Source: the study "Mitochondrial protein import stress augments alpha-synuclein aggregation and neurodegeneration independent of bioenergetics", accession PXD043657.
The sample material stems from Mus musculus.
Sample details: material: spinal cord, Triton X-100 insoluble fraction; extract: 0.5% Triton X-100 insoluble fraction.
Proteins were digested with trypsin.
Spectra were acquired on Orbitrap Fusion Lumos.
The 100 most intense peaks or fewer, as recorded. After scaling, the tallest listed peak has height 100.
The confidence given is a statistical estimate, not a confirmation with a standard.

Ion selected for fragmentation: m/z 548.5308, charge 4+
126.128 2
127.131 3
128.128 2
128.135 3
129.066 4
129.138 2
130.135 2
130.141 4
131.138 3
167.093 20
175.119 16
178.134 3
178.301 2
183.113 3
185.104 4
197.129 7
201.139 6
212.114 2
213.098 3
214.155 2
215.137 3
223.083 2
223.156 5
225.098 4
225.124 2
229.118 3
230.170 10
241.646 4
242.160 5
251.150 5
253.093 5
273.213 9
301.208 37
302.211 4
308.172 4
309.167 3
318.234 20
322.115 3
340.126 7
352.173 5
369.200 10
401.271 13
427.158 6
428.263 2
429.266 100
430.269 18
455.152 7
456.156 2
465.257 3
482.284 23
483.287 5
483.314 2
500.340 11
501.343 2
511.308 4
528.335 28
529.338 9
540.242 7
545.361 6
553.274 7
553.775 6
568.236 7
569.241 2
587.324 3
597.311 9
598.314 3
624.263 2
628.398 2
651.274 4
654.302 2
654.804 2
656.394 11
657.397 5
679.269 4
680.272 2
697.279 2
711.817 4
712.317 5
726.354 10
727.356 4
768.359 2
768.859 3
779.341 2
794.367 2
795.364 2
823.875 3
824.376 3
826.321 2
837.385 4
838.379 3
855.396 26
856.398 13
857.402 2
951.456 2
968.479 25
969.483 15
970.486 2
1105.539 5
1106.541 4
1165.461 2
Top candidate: [+229.1629]-AQVQLDSDHLEEDIH[+57.0215]R
Estimated confidence: high, 90%
Other possibilities: none
Modified residues: a TMT 6/10/11-plex tag on the N-terminus and carbamidomethylation on H15
Backbone bonds with an ion: 14 of 15
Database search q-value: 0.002
From protein: Neurofilament medium polypeptide (Nefm, P08553)
Protein positions: 167-182
Order not fixed by the main ion series: S7-D8
Marked peaks:
- tag reporter, 126.13
- tag reporter, 127.13
- tag reporter, 128.13
- tag reporter, 128.14
- tag reporter, 129.14
- tag reporter, 130.14
- tag reporter, 130.14
- tag reporter, 131.14
- y1, 175.12
- y2^2, 185.10
- internal-HL-28, 223.16
- internal-DH-28, 225.10
- internal-LD, 229.12
- whole tag, 230.17
- y3^2, 241.65
- internal-HL, 251.15
- internal-DH, 253.09
- a1, 273.21
- b1, 301.21
- b1 isotope, 302.21
- internal-IH[+57.0215], 308.17
- internal-SDH-18, 322.12
- internal-SDH, 340.13
- y2-17, 352.17
- y2, 369.20
- a2, 401.27
- b2, 429.27
- b2 isotope, 430.27
- internal-DSDH, 455.15
- internal-DSDH isotope, 456.16
- y3-17, 465.26
- y3, 482.28
- y3 isotope, 483.29
- a3, 500.34
- a3 isotope, 501.34
- b3-17, 511.31
- b3, 528.34
- b3 isotope, 529.34
- y8^2, 553.27
- y8^2 isotope, 553.78
- y4, 597.31
- y4 isotope, 598.31
- a4, 628.40
- y10^2, 654.30
- y10^2 isotope, 654.80
- b4, 656.39
- b4 isotope, 657.40
- y11^2, 711.82
- y11^2 isotope, 712.32
- y5, 726.35
- y5 isotope, 727.36
- y12^2, 768.36
- y12^2 isotope, 768.86
- y13-17^2, 823.88
- y13-17^2 isotope, 824.38
- y6-18, 837.39
- y6, 855.40
- y6 isotope, 856.40
- y6 2nd isotope, 857.40
- y7-17, 951.46
- y7, 968.48
- y7 isotope, 969.48
- y7 2nd isotope, 970.49
- y8, 1105.54
- y8 isotope, 1106.54